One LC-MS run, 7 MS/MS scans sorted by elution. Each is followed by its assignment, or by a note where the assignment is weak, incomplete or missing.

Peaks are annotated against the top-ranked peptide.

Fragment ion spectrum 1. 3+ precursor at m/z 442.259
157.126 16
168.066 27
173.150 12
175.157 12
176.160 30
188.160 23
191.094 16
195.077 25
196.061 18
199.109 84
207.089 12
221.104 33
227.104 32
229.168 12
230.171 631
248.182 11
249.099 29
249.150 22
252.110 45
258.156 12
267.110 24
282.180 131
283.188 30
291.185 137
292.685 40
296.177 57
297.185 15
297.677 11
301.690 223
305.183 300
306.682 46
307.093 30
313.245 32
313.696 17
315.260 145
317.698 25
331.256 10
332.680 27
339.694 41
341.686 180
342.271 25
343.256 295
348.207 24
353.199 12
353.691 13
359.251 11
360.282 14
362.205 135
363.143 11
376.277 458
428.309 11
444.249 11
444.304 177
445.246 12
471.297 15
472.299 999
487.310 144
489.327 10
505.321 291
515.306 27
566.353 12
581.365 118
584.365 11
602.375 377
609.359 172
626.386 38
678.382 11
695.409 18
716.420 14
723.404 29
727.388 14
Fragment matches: 376.277 [y(1) +K[TMT6plex]]; 505.321 [y(2) +E]; 602.375 [y(3) +P]; 301.690 [y(3) 2+]; 716.420 [y(4) +N]; 343.256 [b(1) +[TMT6plex]-I]; 472.299 [b(2) +E]; 609.359 [b(3) +H]; 305.183 [b(3) 2+]; 723.404 [b(4) +N]; 362.205 [b(4) 2+]; 359.251 [y(1)-NH3]; 487.310 [y(2)-H2O]; 584.365 [y(3)-H2O]; 292.685 [y(3)-H2O 2+]; 296.177 [b(3)-H2O 2+]; 353.199 [b(4)-H2O 2+]; 353.691 [b(4)-NH3 2+]; 315.260 [a(1)]; 444.304 [a(2)]; 581.365 [a(3)]; 695.409 [a(4)]; 199.109 [int(PE-CO)]; 227.104 [int(PE)]; 249.099 [int(EH-H2O)]; 252.110 [int(HN)]; 267.110 [int(EH)]; 230.171 [tag ion]
Peptide call: [TMT6plex]-IEHNPEK[TMT6plex]
Posterior probability: 99%
Modifications: a TMT 6/10/11-plex tag on the N-terminus and a TMT 6/10/11-plex tag on K7
Calculated monoisotopic mass: 1323.7552 Da
Residues the ladder does not order: none

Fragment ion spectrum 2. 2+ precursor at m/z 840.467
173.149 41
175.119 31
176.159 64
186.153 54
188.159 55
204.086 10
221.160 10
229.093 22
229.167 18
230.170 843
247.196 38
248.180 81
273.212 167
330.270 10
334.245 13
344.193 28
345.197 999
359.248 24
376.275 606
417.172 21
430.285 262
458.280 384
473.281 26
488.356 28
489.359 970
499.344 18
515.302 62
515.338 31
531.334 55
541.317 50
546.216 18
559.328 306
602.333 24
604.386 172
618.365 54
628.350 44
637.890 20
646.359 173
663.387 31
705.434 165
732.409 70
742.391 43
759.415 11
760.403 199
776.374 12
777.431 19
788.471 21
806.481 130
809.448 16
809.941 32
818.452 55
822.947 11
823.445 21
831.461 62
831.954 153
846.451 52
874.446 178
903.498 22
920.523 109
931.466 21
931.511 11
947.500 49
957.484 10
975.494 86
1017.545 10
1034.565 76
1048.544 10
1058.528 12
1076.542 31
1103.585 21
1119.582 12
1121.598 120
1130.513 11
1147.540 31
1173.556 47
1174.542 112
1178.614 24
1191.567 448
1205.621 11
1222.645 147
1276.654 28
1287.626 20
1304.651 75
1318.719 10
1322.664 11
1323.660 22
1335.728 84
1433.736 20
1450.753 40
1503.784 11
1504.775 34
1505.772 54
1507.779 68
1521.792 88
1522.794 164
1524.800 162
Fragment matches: 376.275 [y(1) +K[TMT6plex]]; 489.359 [y(2) +L]; 604.386 [y(3) +D]; 705.434 [y(4) +T]; 806.481 [y(5) +T]; 920.523 [y(6) +N]; 1034.565 [y(7) +N]; 1121.598 [y(8) +S]; 1222.645 [y(9) +T]; 1335.728 [y(10) +I]; 345.197 [b(1) +[TMT6plex]-D]; 458.280 [b(2) +I]; 559.328 [b(3) +T]; 646.359 [b(4) +S]; 760.403 [b(5) +N]; 874.446 [b(6) +N]; 975.494 [b(7) +T]; 1076.542 [b(8) +T]; 1191.567 [b(9) +D]; 1304.651 [b(10) +L]; 359.248 [y(1)-NH3]; 788.471 [y(5)-H2O]; 903.498 [y(6)-NH3]; 1017.545 [y(7)-NH3]; 1103.585 [y(8)-H2O]; 1205.621 [y(9)-NH3]; 541.317 [b(3)-H2O]; 628.350 [b(4)-H2O]; 742.391 [b(5)-H2O]; 957.484 [b(7)-H2O]; 1058.528 [b(8)-H2O]; 1173.556 [b(9)-H2O]; 1174.542 [b(9)-NH3]; 1287.626 [b(10)-NH3]; 430.285 [a(2)]; 531.334 [a(3)]; 618.365 [a(4)]; 732.409 [a(5)]; 846.451 [a(6)]; 947.500 [a(7)]; 1048.544 [a(8)]; 1276.654 [a(10)]; 831.461 [precursor-H2O 2+]; 831.954 [precursor-NH3 2+]; 229.093 [int(NN)]; 417.172 [int(TSNN)]; 230.170 [tag ion]
Peptide call: [TMT6plex]-DITSNNTTDLK[TMT6plex]
Posterior probability: 99%
Modifications: a TMT 6/10/11-plex tag on the N-terminus and a TMT 6/10/11-plex tag on K11
Calculated monoisotopic mass: 1678.9143 Da
Organism: Drosophila melanogaster
Residues the ladder does not order: none

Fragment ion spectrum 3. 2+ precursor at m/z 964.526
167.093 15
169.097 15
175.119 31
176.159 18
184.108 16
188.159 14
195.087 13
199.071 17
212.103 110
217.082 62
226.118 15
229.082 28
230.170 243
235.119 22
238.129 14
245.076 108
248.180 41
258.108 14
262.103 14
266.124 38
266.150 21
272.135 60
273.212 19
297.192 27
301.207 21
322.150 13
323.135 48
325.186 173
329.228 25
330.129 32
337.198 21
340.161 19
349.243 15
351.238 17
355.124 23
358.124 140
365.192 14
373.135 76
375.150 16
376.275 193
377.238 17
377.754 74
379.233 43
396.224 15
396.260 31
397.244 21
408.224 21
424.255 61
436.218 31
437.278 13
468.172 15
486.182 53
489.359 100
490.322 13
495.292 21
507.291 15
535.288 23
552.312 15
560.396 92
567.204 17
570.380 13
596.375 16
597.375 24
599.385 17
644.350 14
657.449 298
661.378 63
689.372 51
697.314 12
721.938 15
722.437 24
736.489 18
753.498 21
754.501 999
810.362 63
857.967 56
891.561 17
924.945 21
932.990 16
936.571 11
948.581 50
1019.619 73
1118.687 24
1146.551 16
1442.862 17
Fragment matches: 376.275 [y(1) +K[TMT6plex]]; 489.359 [y(2) +L]; 560.396 [y(3) +A]; 657.449 [y(4) +P]; 754.501 [y(5) +P]; 891.561 [y(6) +H]; 948.581 [y(7) +G]; 1019.619 [y(8) +A]; 1118.687 [y(9) +V]; 1442.862 [y(12) +PNL]; 721.938 [y(12) 2+]; 229.082 [b(2) +[Acetyl]-AD]; 358.124 [b(3) +E]; 486.182 [b(4) +Q]; 810.362 [b(7) +PNL]; 468.172 [b(4)-H2O]; 330.129 [a(3)]; 167.093 [int(GH-CO)]; 169.097 [int(PA)]; 184.108 [int(PN-CO)]; 195.087 [int(GH)]; 212.103 [int(PN)]; 217.082 [int(DE-CO)]; 226.118 [int(QP)]; 235.119 [int(HP)]; 245.076 [int(DE)]; 258.108 [int(EQ)]; 266.124 [int(AGH)]; 266.150 [int(PPA)]; 325.186 [int(PNL)]; 340.161 [int(QPN)]; 355.124 [int(DEQ-H2O)]; 365.192 [int(VAGH)]; 373.135 [int(DEQ)]; 379.233 [int(PPAL)]; 424.255 [int(PNLV)]; 495.292 [int(PNLVA)]; 552.312 [int(PNLVAG)]; 230.170 [tag ion]; 722.437 [y(12) 2+ iso1]
Peptide call: [Acetyl]-ADEQPNLVAGHPPALK[TMT6plex]
Posterior probability: 99%
Modifications: acetylation on the N-terminus and a TMT 6/10/11-plex tag on K16
Calculated monoisotopic mass: 1927.0366 Da
Organism: Drosophila melanogaster
Residues the ladder does not order: A1-D2, P5-L7

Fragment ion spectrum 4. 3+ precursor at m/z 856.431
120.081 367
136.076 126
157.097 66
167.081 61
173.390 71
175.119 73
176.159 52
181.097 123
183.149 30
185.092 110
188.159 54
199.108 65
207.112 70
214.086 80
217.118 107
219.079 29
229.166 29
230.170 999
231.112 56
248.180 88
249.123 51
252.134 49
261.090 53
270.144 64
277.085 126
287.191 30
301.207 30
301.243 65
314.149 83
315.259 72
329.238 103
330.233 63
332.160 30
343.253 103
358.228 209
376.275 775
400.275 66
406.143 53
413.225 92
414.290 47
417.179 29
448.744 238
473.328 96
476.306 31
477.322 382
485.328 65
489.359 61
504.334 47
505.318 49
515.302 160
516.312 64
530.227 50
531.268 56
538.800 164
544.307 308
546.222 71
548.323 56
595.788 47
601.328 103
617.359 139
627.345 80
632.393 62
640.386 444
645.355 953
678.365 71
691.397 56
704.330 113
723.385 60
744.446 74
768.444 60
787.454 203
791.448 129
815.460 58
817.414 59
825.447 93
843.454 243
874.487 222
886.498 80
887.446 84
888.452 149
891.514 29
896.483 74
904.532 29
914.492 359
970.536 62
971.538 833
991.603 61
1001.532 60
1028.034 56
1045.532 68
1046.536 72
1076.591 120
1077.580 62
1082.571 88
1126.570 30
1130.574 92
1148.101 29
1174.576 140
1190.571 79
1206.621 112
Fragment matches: 376.275 [y(1) +K[TMT6plex]]; 477.322 [y(2) +T]; 640.386 [y(3) +Y]; 787.454 [y(4) +F]; 874.487 [y(5) +S]; 971.538 [y(6) +P]; 287.191 [b(1) +[TMT6plex]-G]; 358.228 [b(2) +A]; 544.307 [b(3) +W]; 645.355 [b(4) +T]; 843.454 [b(6) +PT]; 914.492 [b(7) +A]; 1045.532 [b(8) +M]; 1174.576 [b(9) +E]; 1082.571 [y(7)-NH3]; 627.345 [b(4)-H2O]; 825.447 [b(6)-H2O]; 896.483 [b(7)-H2O]; 330.233 [a(2)]; 516.312 [a(3)]; 617.359 [a(4)]; 815.460 [a(6)]; 886.498 [a(7)]; 157.097 [int(PS-CO)]; 167.081 [int(PS-H2O)]; 181.097 [int(TP-H2O)]; 185.092 [int(PS)]; 199.108 [int(TP)]; 252.134 [int(PTA-H2O)]; 261.090 [int(ME)]; 270.144 [int(PTA)]; 314.149 [int(PSF-H2O)]; 332.160 [int(PSF)]; 530.227 [int(PTAME)]; 120.081 [immonium F]; 136.076 [immonium Y]; 230.170 [tag ion]; 1046.536 [b(8) iso1]
Peptide call: [TMT6plex]-GAWTPTAMEFM[Oxidation]QPSFYTK[TMT6plex]
Posterior probability: 50%
Other contenders: [TMT6plex]-GAWTPTAM[Oxidation]EFMQPSFYTK[TMT6plex] [45%]

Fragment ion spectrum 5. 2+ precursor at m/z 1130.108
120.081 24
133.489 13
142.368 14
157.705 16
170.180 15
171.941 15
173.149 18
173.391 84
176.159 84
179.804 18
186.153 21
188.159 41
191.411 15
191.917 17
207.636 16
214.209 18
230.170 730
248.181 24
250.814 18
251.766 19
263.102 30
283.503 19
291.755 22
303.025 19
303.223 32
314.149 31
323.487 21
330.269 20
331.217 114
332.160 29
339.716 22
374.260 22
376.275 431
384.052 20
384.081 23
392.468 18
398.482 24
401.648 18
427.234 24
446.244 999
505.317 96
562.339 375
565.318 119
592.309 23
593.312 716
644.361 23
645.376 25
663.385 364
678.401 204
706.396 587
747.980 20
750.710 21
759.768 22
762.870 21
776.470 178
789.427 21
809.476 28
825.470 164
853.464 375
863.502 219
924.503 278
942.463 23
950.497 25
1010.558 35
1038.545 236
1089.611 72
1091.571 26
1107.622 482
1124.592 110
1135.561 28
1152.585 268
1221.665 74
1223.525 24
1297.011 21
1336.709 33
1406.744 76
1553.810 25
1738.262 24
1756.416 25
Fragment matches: 376.275 [y(1) +K[TMT6plex]]; 505.317 [y(2) +E]; 562.339 [y(3) +G]; 663.385 [y(4) +T]; 776.470 [y(5) +L]; 863.502 [y(6) +S]; 1107.622 [y(8) +PF]; 1221.665 [y(9) +N]; 1406.744 [y(11) +AN]; 1553.810 [y(12) +F]; 331.217 [b(1) +[TMT6plex]-T]; 446.244 [b(2) +D]; 593.312 [b(3) +F]; 706.396 [b(4) +I]; 853.464 [b(5) +F]; 924.503 [b(6) +A]; 1038.545 [b(7) +N]; 1152.585 [b(8) +N]; 645.376 [y(4)-H2O]; 1089.611 [y(8)-H2O]; 1135.561 [b(8)-NH3]; 303.223 [a(1)]; 565.318 [a(3)]; 678.401 [a(4)]; 825.470 [a(5)]; 1124.592 [a(8)]; 263.102 [int(DF)]; 314.149 [int(PFS-H2O)]; 332.160 [int(PFS)]; 120.081 [immonium F]; 230.170 [tag ion]
Peptide call: [TMT6plex]-TDFIFANNPFSLTGEK[TMT6plex]
Posterior probability: 99%
Modifications: a TMT 6/10/11-plex tag on the N-terminus and a TMT 6/10/11-plex tag on K16
Calculated monoisotopic mass: 2258.1989 Da
Organism: Drosophila melanogaster
Residues the ladder does not order: P9-F10

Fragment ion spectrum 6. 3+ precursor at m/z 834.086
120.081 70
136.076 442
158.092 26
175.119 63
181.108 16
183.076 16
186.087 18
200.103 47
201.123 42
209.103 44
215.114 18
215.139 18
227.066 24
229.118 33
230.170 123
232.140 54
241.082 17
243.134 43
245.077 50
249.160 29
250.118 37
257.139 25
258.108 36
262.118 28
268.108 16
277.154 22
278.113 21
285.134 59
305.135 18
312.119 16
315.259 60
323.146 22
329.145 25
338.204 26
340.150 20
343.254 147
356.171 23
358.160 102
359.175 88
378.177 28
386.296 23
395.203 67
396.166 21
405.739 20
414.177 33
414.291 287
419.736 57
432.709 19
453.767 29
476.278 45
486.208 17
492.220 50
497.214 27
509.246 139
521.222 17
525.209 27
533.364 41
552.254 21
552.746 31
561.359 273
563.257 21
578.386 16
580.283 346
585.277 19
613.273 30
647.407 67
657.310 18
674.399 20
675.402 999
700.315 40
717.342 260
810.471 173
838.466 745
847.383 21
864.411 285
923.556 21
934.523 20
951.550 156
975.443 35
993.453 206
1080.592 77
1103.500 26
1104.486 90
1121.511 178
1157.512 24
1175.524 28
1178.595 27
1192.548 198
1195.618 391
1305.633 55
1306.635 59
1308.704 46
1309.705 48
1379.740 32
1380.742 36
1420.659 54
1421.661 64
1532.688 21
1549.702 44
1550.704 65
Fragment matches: 175.119 [y(1) +R]; 232.140 [y(2) +G]; 395.203 [y(3) +Y]; 509.246 [y(4) +N]; 580.283 [y(5) +A]; 717.342 [y(6) +H]; 359.175 [y(6) 2+]; 864.411 [y(7) +F]; 432.709 [y(7) 2+]; 993.453 [y(8) +E]; 1121.511 [y(9) +Q]; 1192.548 [y(10) +A]; 1305.633 [y(11) +L]; 1420.659 [y(12) +D]; 1549.702 [y(13) +E]; 343.254 [b(1) +[TMT6plex]-L]; 414.291 [b(2) +A]; 561.359 [b(3) +F]; 675.402 [b(4) +N]; 838.466 [b(5) +Y]; 951.550 [b(6) +L]; 1080.592 [b(7) +E]; 1195.618 [b(8) +D]; 1308.704 [b(9) +L]; 1379.740 [b(10) +A]; 158.092 [y(1)-NH3]; 215.114 [y(2)-NH3]; 378.177 [y(3)-NH3]; 492.220 [y(4)-NH3]; 563.257 [y(5)-NH3]; 700.315 [y(6)-NH3]; 847.383 [y(7)-NH3]; 975.443 [y(8)-H2O]; 1103.500 [y(9)-H2O]; 1104.486 [y(9)-NH3]; 552.254 [y(9)-H2O 2+]; 552.746 [y(9)-NH3 2+]; 1175.524 [y(10)-NH3]; 1532.688 [y(13)-NH3]; 934.523 [b(6)-NH3]; 1178.595 [b(8)-NH3]; 315.259 [a(1)]; 386.296 [a(2)]; 533.364 [a(3)]; 647.407 [a(4)]; 810.471 [a(5)]; 923.556 [a(6)]; 181.108 [int(HA-CO)]; 186.087 [int(AN)]; 200.103 [int(AQ)]; 201.123 [int(DL-CO)]; 209.103 [int(HA)]; 215.139 [int(LE-CO)]; 227.066 [int(ED-H2O)]; 229.118 [int(DL)]; 243.134 [int(LE)]; 245.077 [int(ED)]; 249.160 [int(YL-CO)]; 250.118 [int(NY-CO)]; 257.139 [int(FH-CO)]; 258.108 [int(QE)]; 262.118 [int(FN)]; 277.154 [int(YL)]; 278.113 [int(NY)]; 285.134 [int(FH)]; 323.146 [int(HAN)]; 329.145 [int(AQE)]; 340.150 [int(LED-H2O)]; 356.171 [int(FHA)]; 358.160 [int(LED)]; 396.166 [int(EFH-H2O)]; 414.177 [int(EFH)]; 486.208 [int(HANY)]; 521.222 [int(YLED)]; 120.081 [immonium F]; 136.076 [immonium Y]; 230.170 [tag ion]; 1306.635 [y(11) iso1]; 1309.705 [b(9) iso1]; 1380.742 [b(10) iso1]; 1421.661 [y(12) iso1]; 1550.704 [y(13) iso1]
Peptide call: [TMT6plex]-LAFNYLEDLAQEFHANYGR
Posterior probability: 99%
Modifications: a TMT 6/10/11-plex tag on the N-terminus
Calculated monoisotopic mass: 2499.2386 Da
Residues the ladder does not order: none

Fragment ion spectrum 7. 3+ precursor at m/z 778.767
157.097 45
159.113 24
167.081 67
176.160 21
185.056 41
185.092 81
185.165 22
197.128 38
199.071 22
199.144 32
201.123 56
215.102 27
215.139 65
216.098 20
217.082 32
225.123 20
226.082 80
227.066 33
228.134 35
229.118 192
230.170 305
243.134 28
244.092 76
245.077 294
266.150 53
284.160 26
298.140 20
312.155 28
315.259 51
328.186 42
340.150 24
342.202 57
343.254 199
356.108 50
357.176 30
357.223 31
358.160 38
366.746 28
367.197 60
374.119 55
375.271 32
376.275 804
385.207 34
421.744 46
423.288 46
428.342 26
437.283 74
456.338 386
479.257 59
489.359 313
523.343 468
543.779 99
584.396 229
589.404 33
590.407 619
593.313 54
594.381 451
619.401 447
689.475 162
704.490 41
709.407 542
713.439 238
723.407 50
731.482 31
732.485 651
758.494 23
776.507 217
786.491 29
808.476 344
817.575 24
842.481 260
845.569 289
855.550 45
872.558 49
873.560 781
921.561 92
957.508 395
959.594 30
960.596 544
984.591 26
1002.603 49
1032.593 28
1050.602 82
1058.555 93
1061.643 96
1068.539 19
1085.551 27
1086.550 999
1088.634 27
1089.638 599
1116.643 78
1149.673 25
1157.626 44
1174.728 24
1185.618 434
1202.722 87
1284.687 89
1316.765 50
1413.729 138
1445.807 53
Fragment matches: 376.275 [y(1) +K[TMT6plex]]; 523.343 [y(2) +F]; 594.381 [y(3) +A]; 709.407 [y(4) +D]; 808.476 [y(5) +V]; 921.561 [y(6) +I]; 1050.602 [y(7) +E]; 1149.673 [y(8) +V]; 343.254 [b(1) +[TMT6plex]-I]; 456.338 [b(2) +L]; 584.396 [b(3) +Q]; 713.439 [b(4) +E]; 842.481 [b(5) +E]; 957.508 [b(6) +D]; 1086.550 [b(7) +E]; 1185.618 [b(8) +V]; 1284.687 [b(9) +V]; 1413.729 [b(10) +E]; 1032.593 [y(7)-H2O]; 1068.539 [b(7)-H2O]; 315.259 [a(1)]; 428.342 [a(2)]; 1058.555 [a(7)]; 1157.626 [a(8)]; 199.144 [int(VV)]; 201.123 [int(EV-CO)]; 215.102 [int(VD)]; 215.139 [int(EI-CO)]; 217.082 [int(ED-CO)]; 225.123 [int(EI-H2O)]; 227.066 [int(ED-H2O)]; 229.118 [int(EV)]; 243.134 [int(EI)]; 245.077 [int(ED)]; 328.186 [int(EVV)]; 342.202 [int(VEI)]; 356.108 [int(EED-H2O)]; 374.119 [int(EED)]; 230.170 [tag ion]
Peptide call: [TMT6plex]-ILQEEDEVVEIVDAFK[TMT6plex]
Posterior probability: 99%
Modifications: a TMT 6/10/11-plex tag on the N-terminus and a TMT 6/10/11-plex tag on K16
Calculated monoisotopic mass: 2333.2772 Da
Organism: Drosophila melanogaster
Residues the ladder does not order: none

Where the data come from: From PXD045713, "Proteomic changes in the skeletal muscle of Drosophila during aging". Organism: Drosophila melanogaster. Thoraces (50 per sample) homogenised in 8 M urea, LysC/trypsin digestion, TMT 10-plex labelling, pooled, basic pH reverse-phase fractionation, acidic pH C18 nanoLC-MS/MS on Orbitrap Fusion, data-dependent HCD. Peptides were produced with trypsin as the protease. Run on Orbitrap Fusion, fragmented with HCD.